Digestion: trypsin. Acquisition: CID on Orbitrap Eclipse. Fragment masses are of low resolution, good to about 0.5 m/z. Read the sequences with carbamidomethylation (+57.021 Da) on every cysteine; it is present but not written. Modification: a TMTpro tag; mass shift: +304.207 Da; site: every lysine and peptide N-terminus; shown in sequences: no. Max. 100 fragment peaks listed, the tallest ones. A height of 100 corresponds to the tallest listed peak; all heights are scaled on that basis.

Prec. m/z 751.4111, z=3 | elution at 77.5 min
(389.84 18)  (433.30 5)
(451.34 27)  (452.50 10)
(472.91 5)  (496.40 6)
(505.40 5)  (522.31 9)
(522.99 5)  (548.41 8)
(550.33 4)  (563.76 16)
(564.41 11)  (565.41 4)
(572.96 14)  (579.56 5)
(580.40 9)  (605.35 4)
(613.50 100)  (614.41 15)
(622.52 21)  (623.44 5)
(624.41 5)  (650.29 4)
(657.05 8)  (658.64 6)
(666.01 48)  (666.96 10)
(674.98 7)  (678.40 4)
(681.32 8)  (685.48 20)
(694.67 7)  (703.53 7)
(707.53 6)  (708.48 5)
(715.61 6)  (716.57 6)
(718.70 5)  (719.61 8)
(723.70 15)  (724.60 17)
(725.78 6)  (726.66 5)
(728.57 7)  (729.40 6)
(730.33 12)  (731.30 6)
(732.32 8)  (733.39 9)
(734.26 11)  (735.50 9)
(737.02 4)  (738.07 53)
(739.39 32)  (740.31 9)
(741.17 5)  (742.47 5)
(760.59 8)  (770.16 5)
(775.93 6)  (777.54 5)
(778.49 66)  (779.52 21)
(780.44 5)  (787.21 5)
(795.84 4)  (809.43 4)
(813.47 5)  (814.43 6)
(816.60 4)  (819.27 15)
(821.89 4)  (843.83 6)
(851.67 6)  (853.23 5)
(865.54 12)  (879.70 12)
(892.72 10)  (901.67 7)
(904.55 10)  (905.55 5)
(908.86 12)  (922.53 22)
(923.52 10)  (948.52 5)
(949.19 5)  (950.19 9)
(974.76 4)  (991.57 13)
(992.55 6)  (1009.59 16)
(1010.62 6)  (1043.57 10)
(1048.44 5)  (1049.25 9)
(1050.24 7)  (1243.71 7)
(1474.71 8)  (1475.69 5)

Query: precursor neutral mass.
(m/z − 1.00728) × 3 = 2251.211 Da.

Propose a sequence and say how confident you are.
- TLMM(ox)FVTVSGSPTEK, probability 90%
- TLM(ox)MFVTVSGSPTEK, probability 10%
Localization is not certain.

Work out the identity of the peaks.
389.84 -> y4++, 451.34 -> y1, 452.50 -> y1 isotope, 505.40 -> y7++, 522.31 -> b6++, 563.76 -> b7-H2O++, 572.96 -> b7++, 580.40 -> y2, 605.35 -> y9++, 613.50 -> b8-H2O++, 622.52 -> b8++ or a3, 666.01 -> b9++, 685.48 -> b10-H2O++, 728.57 -> y11++, 738.07 -> b11++, 778.49 -> y4, 779.52 -> y4 isotope, 865.54 -> y5, 892.72 -> b14-H2O++, 904.55 -> y6-H2O, 922.53 -> y6, 923.52 -> y6 isotope, 991.57 -> y7-H2O, 1009.59 -> y7, 1010.62 -> y7 isotope, 1043.57 -> b6, 1243.71 -> b8, 1474.71 -> b11, 1475.69 -> b11 isotope

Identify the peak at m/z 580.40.
The peak at m/z 580.40 is the ion y2, which here means the last 2 residues (EK), charge 1+.